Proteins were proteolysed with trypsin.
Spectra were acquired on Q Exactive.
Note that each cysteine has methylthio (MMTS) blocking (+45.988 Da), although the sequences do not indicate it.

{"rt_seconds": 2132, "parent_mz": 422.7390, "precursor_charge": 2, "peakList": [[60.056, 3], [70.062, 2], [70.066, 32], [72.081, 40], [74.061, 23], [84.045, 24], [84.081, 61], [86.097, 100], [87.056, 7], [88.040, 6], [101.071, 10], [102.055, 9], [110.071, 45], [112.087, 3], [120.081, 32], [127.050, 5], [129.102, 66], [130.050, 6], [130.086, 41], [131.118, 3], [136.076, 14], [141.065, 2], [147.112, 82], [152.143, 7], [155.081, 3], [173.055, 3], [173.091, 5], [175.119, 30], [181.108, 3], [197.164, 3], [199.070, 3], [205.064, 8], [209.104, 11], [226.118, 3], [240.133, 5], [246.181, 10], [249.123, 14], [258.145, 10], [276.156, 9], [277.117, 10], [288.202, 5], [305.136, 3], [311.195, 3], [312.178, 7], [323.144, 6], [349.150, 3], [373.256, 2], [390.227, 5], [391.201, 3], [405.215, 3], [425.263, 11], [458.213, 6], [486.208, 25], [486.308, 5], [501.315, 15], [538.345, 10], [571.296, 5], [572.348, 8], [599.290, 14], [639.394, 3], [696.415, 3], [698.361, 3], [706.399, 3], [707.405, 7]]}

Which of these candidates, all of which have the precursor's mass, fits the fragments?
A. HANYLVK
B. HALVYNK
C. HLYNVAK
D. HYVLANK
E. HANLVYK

A (HANYLVK). Matched b and y ions stand at 8 for A, 4 for B, 3 for C, 3 for D and 5 for E.

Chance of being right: 99%
Peak identities: 72.081 [imm. V]; 84.081 [imm. K-NH3]; 86.097 [imm. L/I]; 87.056 [imm. N]; 110.071 [imm. H]; 129.102 [y1-H2O]; 130.086 [y1-NH3]; 136.076 [imm. Y]; 147.112 [y1]; 181.108 [a2]; 209.104 [b2]; 246.181 [y2]; 305.136 [b3-H2O]; 323.144 [b3]; 349.150 [internal ANY]; 458.213 [a4]; 486.208 [b4]; 571.296 [a5]; 599.290 [b5]; 698.361 [b6]; 707.405 [y6]